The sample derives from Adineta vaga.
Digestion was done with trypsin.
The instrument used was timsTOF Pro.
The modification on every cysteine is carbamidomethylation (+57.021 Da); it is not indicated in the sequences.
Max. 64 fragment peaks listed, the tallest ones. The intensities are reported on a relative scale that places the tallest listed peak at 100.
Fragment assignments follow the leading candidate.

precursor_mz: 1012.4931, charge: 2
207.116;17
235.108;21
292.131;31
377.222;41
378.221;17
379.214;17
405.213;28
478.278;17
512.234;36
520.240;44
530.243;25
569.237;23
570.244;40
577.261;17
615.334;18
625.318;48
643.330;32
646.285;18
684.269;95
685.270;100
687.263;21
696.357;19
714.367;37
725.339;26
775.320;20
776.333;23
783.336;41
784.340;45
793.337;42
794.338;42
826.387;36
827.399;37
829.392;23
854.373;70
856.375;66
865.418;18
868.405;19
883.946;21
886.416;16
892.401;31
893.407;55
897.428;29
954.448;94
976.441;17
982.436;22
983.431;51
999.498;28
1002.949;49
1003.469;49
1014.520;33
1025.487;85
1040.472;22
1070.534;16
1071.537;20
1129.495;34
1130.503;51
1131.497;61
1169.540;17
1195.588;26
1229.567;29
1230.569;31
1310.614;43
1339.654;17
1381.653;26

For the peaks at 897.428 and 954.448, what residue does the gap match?
Gap: 57.020 | Match: glycine (G) | Residue mass: 57.021

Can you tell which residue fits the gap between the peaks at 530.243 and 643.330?
Subtraction gives 113.087, which matches the residue mass of leucine or isoleucine (L/I) (113.084).

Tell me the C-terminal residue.
Arginine [R].

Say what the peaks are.
m/z 478.28: y4+
m/z 725.34: y6+
m/z 826.39: y7+
m/z 897.43: y8+
m/z 954.45: y9+
m/z 1025.49: y10+
m/z 1195.59: y12+
m/z 1310.61: y13+
m/z 1381.65: y14+
m/z 530.24: b5+
m/z 643.33: b6+
m/z 714.37: b7+
m/z 829.39: b8+
m/z 886.42: b9+
m/z 999.50: b10+
m/z 1070.53: b11+
m/z 512.23: b5-H2O+
m/z 625.32: b6-H2O+
m/z 696.36: b7-H2O+
m/z 868.41: b9-H2O+
m/z 615.33: a6+
m/z 1071.54: b11+ isotope

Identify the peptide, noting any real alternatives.
EEIGTLADGLAGATSCVFGR
Estimated probability: 99%
Competing matches: none found
Apparently also in the isolation window: AYGLDGSEVFQAVDCFDK [z=2] - b2+ 235.11, b3+ 292.13, b4+ 405.21, b5+ 520.24, y4+ 569.24, b6+ 577.26, y5+ 684.27, y6+ 783.34, b8+ 793.34, y7+ 854.37, b9+ 892.40, y8+ 982.44, y9+ 1129.50